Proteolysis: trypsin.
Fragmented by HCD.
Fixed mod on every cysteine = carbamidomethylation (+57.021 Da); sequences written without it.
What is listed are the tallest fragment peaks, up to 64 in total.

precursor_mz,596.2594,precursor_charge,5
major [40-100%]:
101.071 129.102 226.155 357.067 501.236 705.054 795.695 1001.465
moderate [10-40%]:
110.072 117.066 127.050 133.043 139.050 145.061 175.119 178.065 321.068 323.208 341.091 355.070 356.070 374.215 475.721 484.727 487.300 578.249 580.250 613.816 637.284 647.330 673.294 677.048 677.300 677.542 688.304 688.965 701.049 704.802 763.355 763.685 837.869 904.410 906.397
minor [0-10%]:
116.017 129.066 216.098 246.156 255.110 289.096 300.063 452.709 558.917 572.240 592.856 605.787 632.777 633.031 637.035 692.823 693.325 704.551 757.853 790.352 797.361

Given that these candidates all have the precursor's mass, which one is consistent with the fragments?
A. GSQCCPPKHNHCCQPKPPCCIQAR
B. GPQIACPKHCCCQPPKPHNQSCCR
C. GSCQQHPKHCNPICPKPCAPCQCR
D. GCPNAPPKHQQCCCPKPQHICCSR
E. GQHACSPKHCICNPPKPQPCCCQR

Answer: A
The b and y ion matches total 18 for A, 1 for B, 3 for C, 3 for D and 1 for E.

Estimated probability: 0.99
Peak identities:
mz,ion
501.236,y8 2+
1001.465,y8
795.695,y19 3+
101.071,immonium Q
226.155,int PK
133.043,immonium C(cam)
117.066,a2
374.215,y3
145.061,b2
904.410,y7
763.685,y18 3+ iso1
688.304,y16 3+
613.816,y10 2+
110.072,immonium H
127.050,b2-H2O
647.330,y5
321.068,int CC
837.869,y13 2+
763.355,y18 3+
487.300,y4
323.208,int PPK
175.119,y1
906.397,y14 2+
246.156,y2
452.709,y7 2+
289.096,int QC
592.856,prec-NH3 5+
255.110,b3-H2O
757.853,y12 2+
558.917,y13 3+
216.098,int SQ